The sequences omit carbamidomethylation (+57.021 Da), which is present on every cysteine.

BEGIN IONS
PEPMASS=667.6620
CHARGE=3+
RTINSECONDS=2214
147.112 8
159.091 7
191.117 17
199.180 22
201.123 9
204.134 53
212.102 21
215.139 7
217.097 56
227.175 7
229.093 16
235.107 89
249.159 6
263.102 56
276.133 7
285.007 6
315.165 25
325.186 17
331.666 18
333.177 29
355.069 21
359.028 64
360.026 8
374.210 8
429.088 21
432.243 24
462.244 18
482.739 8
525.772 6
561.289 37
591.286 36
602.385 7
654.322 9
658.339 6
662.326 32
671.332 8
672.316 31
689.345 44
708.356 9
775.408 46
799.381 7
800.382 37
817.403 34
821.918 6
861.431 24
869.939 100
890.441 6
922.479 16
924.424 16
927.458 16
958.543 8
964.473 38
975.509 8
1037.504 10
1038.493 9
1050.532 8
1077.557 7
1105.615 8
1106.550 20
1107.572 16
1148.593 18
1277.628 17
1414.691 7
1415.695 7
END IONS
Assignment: FDPNLHEALFQQEVEGK (confidence 99%)
Modified residues: none
Theoretical neutral mass: 1999.9640 Da
Precursor error: +0.1 ppm
Share of listed intensity explained: 64%
Bonds covered: 14 of 16
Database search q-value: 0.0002
Neutral mass: 1999.964 Da
Residues the ladder does not order: P3-L5
Fragment matches: y1 (147.112); y2 (204.134); internal PN (212.102); a2 (235.107); b2 (263.102); internal FQ (276.133); y3-H2O (315.165); internal PNL (325.186); y3 (333.177); y4 (432.243); internal PNLH (462.244); y8(2+) (482.739); y5 (561.289); internal PNLHE (591.286); internal PNLHEA (662.326); y6-H2O (671.332); y6-NH3 (672.316); y6 (689.345); y7-NH3 (800.382); y7 (817.403); y15-NH3(2+) (861.431); y15(2+) (869.939); b8 (924.424); y16(2+) (927.458); y8 (964.473); b9 (1037.504); y9 (1077.557); y10 (1148.593); y11 (1277.628); y12 (1414.691); y12 iso1 (1415.695)

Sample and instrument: Salivary glands of four mature females per species dissected, sonicated in extraction buffer, centrifuged; reduced, alkylated, 2D Clean-Up Kit, in-solution trypsin digestion; nanoLC-ESI Q Exactive Plus, positive mode. Sample conditions: material: salivary glands (mature females); extract: soluble protein, trypsin digest. Cleavage enzyme: trypsin. The mass spectrometer used for acquisition was Q Exactive Plus.